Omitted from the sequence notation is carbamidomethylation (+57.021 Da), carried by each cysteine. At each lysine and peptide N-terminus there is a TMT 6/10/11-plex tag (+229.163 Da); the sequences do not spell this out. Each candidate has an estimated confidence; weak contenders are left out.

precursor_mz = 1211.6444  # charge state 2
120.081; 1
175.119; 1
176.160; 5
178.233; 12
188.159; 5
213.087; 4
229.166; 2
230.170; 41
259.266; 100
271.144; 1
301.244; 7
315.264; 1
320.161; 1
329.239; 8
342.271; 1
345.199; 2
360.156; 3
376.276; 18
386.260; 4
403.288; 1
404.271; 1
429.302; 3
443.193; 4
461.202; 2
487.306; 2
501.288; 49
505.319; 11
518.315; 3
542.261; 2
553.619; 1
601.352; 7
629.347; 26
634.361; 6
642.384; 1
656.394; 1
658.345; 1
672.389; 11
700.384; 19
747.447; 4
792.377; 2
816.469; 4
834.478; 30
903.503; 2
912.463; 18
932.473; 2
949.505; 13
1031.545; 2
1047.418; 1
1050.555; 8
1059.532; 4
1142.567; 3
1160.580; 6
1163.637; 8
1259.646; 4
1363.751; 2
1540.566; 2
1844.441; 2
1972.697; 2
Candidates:
1. VGDQAPDFTVLTN[Deamidated]SLEEK, 0.99
Mods: deamidation on N13; Chemical formula: C101[13C]8H174N22[15N]2O37; Calculated monoisotopic mass: 2421.2681 Da; Matched intensity: 67%; Cleavages seen: 16 of 17; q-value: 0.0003; Source protein: Thiol peroxidase (tpx, P80864); Position in protein: 20-37; Residues the ladder does not order: P6-D7
Annotation:
120.081; 1 = F immonium
175.119; 1 = ?
176.160; 5 = ?
178.233; 12 = ?
188.159; 5 = ?
213.087; 4 = int(PD)
229.166; 2 = ?
230.170; 41 = cleaved tag
259.266; 100 = ?
271.144; 1 = ?
301.244; 7 = a1
315.264; 1 = ?
320.161; 1 = ?
329.239; 8 = b1
342.271; 1 = ?
345.199; 2 = ?
360.156; 3 = int(PDF)
376.276; 18 = y1
386.260; 4 = b2
403.288; 1 = ?
404.271; 1 = ?
429.302; 3 = ?
443.193; 4 = ?
461.202; 2 = int(PDFT)
487.306; 2 = y2-H2O
501.288; 49 = b3
505.319; 11 = y2
518.315; 3 = ?
542.261; 2 = ?
553.619; 1 = ?
601.352; 7 = a4
629.347; 26 = b4
634.361; 6 = y3
642.384; 1 = ?
656.394; 1 = ?
658.345; 1 = ?
672.389; 11 = a5
700.384; 19 = b5
747.447; 4 = y4
792.377; 2 = ?
816.469; 4 = y5-H2O
834.478; 30 = y5
903.503; 2 = ?
912.463; 18 = b7
932.473; 2 = y6-NH3
949.505; 13 = y6
1031.545; 2 = ?
1047.418; 1 = ?
1050.555; 8 = y7
1059.532; 4 = b8
1142.567; 3 = b9-H2O
1160.580; 6 = b9
1163.637; 8 = y8
1259.646; 4 = b10
1363.751; 2 = y10
1540.566; 2 = ?
1844.441; 2 = ?
1972.697; 2 = ?

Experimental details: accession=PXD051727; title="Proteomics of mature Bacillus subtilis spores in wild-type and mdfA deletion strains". Sample: Bacillus subtilis PY79. The peptides come from proteins digested with trypsin. Instrument of acquisition: Orbitrap Fusion.